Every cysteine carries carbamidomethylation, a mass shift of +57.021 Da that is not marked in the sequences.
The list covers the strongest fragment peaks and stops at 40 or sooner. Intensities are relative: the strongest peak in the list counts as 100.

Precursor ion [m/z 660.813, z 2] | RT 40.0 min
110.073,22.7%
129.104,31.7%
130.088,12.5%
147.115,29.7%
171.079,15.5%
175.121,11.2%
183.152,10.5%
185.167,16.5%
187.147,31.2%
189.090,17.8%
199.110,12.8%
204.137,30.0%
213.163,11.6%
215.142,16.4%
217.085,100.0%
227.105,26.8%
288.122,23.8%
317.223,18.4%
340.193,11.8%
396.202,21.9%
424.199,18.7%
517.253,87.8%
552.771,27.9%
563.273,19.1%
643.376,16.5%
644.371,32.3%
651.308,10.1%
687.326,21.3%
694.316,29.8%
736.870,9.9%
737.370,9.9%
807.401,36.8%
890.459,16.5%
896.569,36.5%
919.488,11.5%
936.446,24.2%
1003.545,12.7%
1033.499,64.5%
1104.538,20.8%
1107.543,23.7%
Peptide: TDAPELMTDAEK
Confidence: secure, 99%
Chemical formula: C54H89N13O23S
Backbone bonds with an ion: 7 of 11
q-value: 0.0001
From protein: LTA synthase family protein (RAK27_01145, A0AAW9K4K4)
Residues: 694-705
Peak assignments: y1 (147.115), y5 (563.273), y6 (694.316), y7 (807.401), y8 (936.446), y9 (1033.499), y9(2+) (517.253), y10 (1104.538), y10(2+) (552.771), b2 (217.085), b3 (288.122), y1-H2O (129.104), y1-NH3 (130.088), a2 (189.090), internal-PE-CO (199.110), internal-PE (227.105), internal-PEL (340.193)

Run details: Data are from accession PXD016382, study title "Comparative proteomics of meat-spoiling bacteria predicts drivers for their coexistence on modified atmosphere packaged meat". Sample conditions: material: bacterial cells; medium: meat simulation medium; time: exponential growth phase. Digestion was done with trypsin. Note that the data were acquired on Q Exactive HF-X with HCD fragmentation.